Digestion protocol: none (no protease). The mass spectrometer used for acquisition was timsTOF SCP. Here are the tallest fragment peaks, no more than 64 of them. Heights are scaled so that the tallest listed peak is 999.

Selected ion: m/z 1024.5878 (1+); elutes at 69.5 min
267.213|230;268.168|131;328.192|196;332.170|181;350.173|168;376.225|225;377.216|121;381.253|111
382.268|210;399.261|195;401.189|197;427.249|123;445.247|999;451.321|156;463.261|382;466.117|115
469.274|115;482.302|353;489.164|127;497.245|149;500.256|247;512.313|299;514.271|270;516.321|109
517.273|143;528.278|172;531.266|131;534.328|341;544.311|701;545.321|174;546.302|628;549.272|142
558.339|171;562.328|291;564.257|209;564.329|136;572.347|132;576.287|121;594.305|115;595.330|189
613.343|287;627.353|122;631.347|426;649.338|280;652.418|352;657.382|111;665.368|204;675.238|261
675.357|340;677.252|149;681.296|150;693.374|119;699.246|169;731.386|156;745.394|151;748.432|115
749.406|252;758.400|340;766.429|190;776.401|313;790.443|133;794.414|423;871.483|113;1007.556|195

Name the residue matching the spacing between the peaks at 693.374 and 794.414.
Gap 101.040: threonine (T), residue mass 101.048.

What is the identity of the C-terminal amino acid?
Valine, written V.

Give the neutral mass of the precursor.
Take the m/z, subtract 1.00728, multiply what remains by 1, and you get 1023.581 Da.

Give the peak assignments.
internal VMT 332.170; internal YSV 350.173; b3 376.225; b4-H2O 445.247; b4 463.261; a5 534.328; b5-H2O 544.311; b5-H2O 13C 545.321; b5 562.328; y6-H2O 631.347; a6 665.368; b6-H2O 675.357; b6 693.374; a7 766.429; b7-H2O 776.401; b7 794.414; parent-NH3 1007.556

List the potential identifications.
VLYSVMTLV
Posterior probability: 0.99

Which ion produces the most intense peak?
m/z 445.247, ion b4-H2O, the first 4 residues (VLYS), charge 1+ after loss of water.

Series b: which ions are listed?
b3, b4, b5, b6 and b7.

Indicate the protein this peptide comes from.
Translocon-associated protein subunit gamma (SSR3, Q9UNL2), residues 60 to 68.